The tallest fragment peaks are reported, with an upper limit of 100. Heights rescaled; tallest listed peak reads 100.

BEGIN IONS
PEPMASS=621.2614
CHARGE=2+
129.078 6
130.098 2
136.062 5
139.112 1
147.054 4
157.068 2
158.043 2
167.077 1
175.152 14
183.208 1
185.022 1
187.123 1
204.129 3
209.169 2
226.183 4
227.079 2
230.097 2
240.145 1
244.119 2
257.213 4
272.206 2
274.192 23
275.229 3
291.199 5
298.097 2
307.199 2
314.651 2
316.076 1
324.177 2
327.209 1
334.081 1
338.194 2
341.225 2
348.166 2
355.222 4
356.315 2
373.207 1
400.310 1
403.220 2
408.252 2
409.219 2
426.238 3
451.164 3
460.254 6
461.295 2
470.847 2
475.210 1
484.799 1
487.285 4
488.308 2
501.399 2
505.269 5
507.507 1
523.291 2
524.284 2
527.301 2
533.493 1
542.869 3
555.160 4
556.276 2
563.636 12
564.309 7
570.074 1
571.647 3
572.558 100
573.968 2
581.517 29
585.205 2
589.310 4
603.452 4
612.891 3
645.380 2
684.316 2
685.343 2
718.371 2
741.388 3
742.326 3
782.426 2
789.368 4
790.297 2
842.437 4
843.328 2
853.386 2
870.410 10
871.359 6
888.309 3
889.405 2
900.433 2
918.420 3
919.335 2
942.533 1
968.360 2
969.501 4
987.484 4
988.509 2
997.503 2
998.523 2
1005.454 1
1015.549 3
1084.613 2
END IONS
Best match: not identified

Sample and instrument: The sample originates from Mus musculus. Instrument = Orbitrap Fusion Lumos.